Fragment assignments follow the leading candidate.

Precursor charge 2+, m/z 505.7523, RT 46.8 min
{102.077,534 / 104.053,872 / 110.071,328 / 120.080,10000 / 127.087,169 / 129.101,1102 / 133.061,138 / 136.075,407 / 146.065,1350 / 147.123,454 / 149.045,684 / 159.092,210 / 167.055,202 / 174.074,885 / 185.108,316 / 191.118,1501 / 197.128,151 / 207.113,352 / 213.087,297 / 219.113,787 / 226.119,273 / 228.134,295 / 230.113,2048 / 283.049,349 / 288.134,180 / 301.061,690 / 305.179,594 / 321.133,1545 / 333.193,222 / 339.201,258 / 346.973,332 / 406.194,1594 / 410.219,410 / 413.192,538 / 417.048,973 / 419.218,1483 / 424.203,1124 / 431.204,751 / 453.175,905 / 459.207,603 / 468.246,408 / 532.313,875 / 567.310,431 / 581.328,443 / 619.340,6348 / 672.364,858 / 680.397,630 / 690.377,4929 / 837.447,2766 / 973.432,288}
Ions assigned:
ion	m/z
y3	305.179
y4	419.218
y5	532.313
y6	619.340
y7	690.377
y8	837.447
b2	321.133
y1-H2O	129.101
y7-H2O	672.364
y8-H2O++	410.219
a1	146.065
internal FA-CO	191.118
internal FA	219.113
internal IN	228.134
imm. M	104.053
imm. F	120.080
Sequence: (ac)-MFASINSAK
How sure: near certain, 99%
Molecular formula: C44H71N11O14S
Mass error: -0.2 ppm
Explained intensity: 66%
Bond coverage: 6 of 8
Measured neutral mass: 1009.490 Da
Stretches of unproven order: S7-K9

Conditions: Peptides were generated by digestion with trypsin.